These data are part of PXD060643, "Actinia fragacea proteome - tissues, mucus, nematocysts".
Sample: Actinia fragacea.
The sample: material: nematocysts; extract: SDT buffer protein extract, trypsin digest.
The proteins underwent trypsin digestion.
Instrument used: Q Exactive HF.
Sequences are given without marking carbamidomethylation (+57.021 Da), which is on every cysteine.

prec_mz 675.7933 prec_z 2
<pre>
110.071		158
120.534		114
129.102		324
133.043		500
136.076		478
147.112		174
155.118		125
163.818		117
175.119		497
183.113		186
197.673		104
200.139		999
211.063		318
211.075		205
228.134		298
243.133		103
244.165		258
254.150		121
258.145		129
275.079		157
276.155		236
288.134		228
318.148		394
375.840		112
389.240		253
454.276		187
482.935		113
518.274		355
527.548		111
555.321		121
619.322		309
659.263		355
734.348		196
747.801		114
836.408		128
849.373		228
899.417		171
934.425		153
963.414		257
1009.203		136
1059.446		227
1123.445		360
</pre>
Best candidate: NLCNDDTPM[Oxidation]VR 0.99
Precursor mass error: +1.2 ppm; Source protein: Serine/threonine-protein phosphatase 2A 65 kDa regulatory subunit A alpha isoform-like (LOC116298252, A0A6P8IC47); Precursor neutral mass: 1349.572 Da; Stretches of unproven order: N1-L2, P8-V10
Peak assignments: 133.043: C(cam) immonium; 175.119: y1; 200.139: a2; 228.134: b2; 454.276: y4-CH4SO; 518.274: y4; 555.321: y5-CH4SO; 619.322: y5; 734.348: y6; 849.373: y7; 899.417: y8-CH4SO; 963.414: y8; 1059.446: y9-CH4SO; 1123.445: y9